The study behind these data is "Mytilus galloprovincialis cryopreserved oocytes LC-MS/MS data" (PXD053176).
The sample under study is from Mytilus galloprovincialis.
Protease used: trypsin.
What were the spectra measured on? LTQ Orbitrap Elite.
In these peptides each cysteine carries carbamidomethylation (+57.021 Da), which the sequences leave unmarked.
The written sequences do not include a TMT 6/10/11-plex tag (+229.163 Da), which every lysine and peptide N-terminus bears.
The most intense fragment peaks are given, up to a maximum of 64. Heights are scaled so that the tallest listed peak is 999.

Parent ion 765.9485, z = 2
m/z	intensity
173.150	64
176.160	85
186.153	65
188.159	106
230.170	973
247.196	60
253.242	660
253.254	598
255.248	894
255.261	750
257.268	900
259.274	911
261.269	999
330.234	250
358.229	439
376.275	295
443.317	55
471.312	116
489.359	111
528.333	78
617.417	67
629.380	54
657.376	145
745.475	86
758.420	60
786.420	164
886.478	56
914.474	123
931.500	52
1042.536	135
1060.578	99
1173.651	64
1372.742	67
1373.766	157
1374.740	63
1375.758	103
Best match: QLGEEQQLK (confidence 99%)
Modifications: only the fixed ones
Chemical formula: C61[13C]8H117N15[15N]2O21
Monoisotopic mass: 1529.8819 Da
Mass error: +0.4 ppm
Share of listed intensity explained: 33%
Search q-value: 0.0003
Protein: Large ribosomal subunit protein uL29m (MGAL_10B008362, A0A8B6BKU1)
Protein positions: 214-222
Neutral mass: 1529.882 Da
Order taken from the database: none
Ions assigned: 376.275 is y1 | 489.359 is y2 | 617.417 is y3 | 745.475 is y4 | 1060.578 is y7 | 358.229 is b1 | 471.312 is b2 | 528.333 is b3 | 657.376 is b4 | 786.420 is b5 | 914.474 is b6 | 1042.536 is b7 | 330.234 is a1 | 443.317 is a2 | 629.380 is a4 | 758.420 is a5 | 886.478 is a6 | 230.170 is cleaved tag